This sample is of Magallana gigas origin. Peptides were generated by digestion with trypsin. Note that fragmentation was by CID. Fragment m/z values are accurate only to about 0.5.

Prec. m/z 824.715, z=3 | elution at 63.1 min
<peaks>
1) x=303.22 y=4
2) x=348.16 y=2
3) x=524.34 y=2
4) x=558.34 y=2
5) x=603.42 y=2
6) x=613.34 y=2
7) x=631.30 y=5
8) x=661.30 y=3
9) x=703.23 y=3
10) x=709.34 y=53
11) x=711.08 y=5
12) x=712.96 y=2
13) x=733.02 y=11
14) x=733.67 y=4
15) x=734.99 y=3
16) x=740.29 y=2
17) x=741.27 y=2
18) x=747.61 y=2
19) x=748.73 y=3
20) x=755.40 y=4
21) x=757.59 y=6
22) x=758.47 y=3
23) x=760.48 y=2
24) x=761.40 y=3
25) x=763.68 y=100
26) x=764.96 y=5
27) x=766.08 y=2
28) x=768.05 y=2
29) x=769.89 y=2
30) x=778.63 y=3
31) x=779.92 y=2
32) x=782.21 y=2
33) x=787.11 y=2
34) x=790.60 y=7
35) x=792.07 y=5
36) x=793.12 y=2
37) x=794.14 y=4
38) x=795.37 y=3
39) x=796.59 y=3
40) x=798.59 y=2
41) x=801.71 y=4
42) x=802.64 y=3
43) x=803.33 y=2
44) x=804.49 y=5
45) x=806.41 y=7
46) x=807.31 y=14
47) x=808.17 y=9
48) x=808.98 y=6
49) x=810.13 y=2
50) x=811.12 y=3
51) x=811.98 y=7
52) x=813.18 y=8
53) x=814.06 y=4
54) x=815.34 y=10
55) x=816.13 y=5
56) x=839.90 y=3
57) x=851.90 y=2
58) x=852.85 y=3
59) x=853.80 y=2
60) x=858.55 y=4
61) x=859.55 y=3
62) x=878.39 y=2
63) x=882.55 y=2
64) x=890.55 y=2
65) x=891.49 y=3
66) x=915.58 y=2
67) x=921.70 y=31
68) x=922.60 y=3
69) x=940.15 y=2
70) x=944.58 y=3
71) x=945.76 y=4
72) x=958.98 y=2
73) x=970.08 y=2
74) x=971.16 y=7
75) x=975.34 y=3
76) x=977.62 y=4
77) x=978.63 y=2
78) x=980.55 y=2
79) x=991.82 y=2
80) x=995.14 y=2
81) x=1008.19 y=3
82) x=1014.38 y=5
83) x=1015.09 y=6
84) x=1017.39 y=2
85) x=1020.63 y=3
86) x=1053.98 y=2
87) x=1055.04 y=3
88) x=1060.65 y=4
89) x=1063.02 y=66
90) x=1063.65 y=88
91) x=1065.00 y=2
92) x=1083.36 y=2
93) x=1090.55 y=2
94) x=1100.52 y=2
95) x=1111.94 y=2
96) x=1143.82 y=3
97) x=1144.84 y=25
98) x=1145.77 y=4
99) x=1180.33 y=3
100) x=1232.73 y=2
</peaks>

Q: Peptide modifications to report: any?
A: No.

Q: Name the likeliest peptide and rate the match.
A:
* LAYPSVYVDGPYGEGHQDWYR: 0.99

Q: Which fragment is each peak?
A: {"y12++": 733.02, "y15++": 921.70, "y18++": 1063.02, "y18+++": 709.34, "y19++": 1144.84, "y19+++": 763.68, "b3": 348.16, "b6": 631.30}

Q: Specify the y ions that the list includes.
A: y12, y15, y18 and y19.

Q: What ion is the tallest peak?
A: m/z 763.68 corresponds to y19+++, i.e. the last 19 residues (YPSVYVDGPYGEGHQDWYR), charge 3+.

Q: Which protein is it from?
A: NAD(P)H oxidase (H2O2-forming) (CGI_10025370, K1REJ8), residues 1331 to 1351 (shared; other genes: 5).

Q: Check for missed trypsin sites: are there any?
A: No missed cleavages.